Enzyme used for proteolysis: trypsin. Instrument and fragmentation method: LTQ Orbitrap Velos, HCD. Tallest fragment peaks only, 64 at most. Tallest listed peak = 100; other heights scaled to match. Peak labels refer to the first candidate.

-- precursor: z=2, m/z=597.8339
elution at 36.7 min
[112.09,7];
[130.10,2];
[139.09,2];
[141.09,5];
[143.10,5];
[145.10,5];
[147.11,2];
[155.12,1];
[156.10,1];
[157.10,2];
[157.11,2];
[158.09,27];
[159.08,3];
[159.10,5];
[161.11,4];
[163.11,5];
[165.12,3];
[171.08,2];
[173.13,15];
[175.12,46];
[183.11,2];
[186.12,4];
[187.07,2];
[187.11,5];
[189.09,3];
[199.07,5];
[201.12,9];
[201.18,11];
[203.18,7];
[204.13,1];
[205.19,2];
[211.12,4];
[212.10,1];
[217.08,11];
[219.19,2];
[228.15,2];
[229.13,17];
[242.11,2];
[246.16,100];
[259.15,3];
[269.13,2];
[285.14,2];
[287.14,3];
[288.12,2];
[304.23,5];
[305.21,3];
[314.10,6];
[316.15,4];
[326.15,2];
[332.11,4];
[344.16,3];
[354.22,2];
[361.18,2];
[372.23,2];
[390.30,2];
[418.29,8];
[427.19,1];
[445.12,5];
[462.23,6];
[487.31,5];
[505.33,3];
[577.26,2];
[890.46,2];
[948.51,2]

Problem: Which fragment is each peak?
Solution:
- 112.09: immonium R-NH3
- 157.11: y1-H2O
- 158.09: y1-NH3
- 159.08: int(DA-CO)
- 173.13: int(SL-CO)
- 175.12: y1
- 183.11: int(SL-H2O)
- 187.07: int(DA)
- 189.09: int(DT-CO)
- 199.07: int(DT-H2O)
- 201.12: int(SL)
- 217.08: int(DT)
- 228.15: y2-H2O
- 229.13: y2-NH3
- 246.16: y2
- 288.12: int(TDA)
- 305.21: cleaved tag
- 314.10: int(DTD-H2O)
- 316.15: int(SLD)
- 332.11: int(DTD)
- 344.16: y3-NH3
- 361.18: y3
- 390.30: a1
- 418.29: b1
- 462.23: y4
- 487.31: b2-H2O
- 505.33: b2
- 577.26: y5

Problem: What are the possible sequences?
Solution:
* [iTRAQ8plex]-LSLDTDAR 99%

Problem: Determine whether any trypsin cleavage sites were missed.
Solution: No missed sites.

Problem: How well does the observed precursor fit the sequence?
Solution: The m/z should be 597.8352 in theory, so the error is -2.2 ppm.